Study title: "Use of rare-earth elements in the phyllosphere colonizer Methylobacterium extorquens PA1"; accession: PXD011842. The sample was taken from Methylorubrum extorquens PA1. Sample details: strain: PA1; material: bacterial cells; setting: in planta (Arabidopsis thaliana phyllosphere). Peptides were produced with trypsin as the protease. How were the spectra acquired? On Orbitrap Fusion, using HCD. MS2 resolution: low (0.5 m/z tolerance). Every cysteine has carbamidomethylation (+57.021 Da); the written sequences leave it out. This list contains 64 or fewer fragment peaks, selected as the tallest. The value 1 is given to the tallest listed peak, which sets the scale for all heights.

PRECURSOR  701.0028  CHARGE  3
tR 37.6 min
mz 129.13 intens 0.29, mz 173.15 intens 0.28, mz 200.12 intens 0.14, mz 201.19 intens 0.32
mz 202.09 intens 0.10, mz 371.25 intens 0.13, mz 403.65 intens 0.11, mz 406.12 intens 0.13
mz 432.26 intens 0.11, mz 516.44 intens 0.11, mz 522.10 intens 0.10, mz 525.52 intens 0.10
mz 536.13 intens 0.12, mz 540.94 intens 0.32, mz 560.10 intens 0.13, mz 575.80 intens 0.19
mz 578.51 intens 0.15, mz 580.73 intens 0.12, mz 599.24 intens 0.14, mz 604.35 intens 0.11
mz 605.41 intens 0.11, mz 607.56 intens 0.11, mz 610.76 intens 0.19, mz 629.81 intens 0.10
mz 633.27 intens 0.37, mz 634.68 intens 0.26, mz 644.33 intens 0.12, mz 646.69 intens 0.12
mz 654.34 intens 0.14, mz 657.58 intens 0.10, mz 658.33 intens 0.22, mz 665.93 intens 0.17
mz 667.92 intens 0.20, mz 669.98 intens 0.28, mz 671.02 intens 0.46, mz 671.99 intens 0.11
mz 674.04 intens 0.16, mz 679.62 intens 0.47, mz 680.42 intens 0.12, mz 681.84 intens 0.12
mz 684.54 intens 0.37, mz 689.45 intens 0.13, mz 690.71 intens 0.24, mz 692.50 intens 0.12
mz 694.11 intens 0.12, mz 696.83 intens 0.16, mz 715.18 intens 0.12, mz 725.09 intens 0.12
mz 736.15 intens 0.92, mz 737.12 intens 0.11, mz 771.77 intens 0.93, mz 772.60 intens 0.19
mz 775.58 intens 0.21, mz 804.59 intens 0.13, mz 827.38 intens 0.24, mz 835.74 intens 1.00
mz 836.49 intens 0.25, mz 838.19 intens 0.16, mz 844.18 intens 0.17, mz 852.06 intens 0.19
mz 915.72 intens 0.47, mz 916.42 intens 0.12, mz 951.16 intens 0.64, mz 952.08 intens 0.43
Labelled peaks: 540.94 is y9^2, 736.15 is y13^2, 771.77 is y14^2 +A, 835.74 is y15^2 +Q, 915.72 is y16^2 +C, 951.16 is y17^2 +A, 201.19 is b2 +AE, 432.26 is b4 +AC, 560.10 is b5 +Q, 173.15 is a2
Best candidate: AEACQAMGSDRLHGEILSR
Confidence: almost certain
Error: +1.2 ppm
Explained intensity: 35%
Protein's organism: Methylorubrum extorquens
Order not fixed by the main ion series: A1-E2, M7-D10, R11-R19